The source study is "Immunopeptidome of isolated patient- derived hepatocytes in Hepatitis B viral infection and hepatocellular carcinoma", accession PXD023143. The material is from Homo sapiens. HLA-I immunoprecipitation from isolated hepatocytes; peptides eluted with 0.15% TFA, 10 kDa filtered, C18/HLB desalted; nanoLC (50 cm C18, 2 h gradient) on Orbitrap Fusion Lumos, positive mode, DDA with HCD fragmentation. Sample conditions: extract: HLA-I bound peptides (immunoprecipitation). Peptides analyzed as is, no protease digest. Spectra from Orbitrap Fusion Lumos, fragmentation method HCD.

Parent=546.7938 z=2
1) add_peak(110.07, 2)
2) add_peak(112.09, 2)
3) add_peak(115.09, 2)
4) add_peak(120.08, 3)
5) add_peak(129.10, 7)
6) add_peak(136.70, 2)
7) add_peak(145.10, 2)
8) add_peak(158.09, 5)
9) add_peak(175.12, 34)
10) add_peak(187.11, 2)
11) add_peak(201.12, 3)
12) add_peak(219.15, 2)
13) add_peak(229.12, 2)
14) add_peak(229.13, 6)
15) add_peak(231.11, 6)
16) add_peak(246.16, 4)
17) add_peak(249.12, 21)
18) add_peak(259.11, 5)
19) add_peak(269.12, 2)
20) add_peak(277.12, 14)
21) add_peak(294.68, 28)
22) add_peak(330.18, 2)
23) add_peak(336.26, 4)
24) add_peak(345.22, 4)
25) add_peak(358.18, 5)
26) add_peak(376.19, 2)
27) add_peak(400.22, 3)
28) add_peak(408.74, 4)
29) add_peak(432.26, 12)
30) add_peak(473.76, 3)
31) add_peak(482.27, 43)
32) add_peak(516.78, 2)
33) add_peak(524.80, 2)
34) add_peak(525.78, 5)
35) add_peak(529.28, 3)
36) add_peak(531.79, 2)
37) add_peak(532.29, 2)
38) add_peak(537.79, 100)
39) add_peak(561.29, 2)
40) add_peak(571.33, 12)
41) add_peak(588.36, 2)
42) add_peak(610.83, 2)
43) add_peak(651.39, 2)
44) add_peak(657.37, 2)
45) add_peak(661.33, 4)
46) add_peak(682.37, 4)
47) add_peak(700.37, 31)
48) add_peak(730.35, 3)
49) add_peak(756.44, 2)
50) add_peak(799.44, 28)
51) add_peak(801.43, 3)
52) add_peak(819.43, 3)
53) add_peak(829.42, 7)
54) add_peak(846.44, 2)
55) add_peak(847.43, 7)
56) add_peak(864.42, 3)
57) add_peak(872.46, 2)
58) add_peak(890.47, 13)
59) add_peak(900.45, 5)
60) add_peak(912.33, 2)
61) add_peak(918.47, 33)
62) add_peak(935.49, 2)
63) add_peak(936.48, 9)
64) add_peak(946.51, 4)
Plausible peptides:
  EFVERSVAR	very high, 99%
Modifications: none; Molecular formula: C47H77N15O15; Bond coverage: 8 of 8; Protein match: Aldehyde dehydrogenase, mitochondrial (ALDH2, P05091); Observed mass: 1091.573 Da; Residues whose order the peaks leave open: none
What each peak is:
112.09,immonium R-NH3
120.08,immonium F
158.09,y1-NH3
175.12,y1
187.11,int(SV)
201.12,int(VE-CO)
229.12,int(VE)
229.13,y2-NH3
246.16,y2
249.12,a2
259.11,b2-H2O
277.12,b2
294.68,y5(2+)
345.22,y3
358.18,b3-H2O
376.19,b3
400.22,y7-NH3(2+)
408.74,y7(2+)
432.26,y4
473.76,y8-NH3(2+)
482.27,y8(2+)
532.29,int(FVER)
537.79,precursor-H2O(2+)
571.33,y5-NH3
588.36,y5
661.33,b5
700.37,y6-NH3
730.35,b6-H2O
799.44,y7-NH3
819.43,a7
829.42,b7-H2O
847.43,b7
890.47,a8
900.45,b8-H2O
918.47,b8
946.51,y8-NH3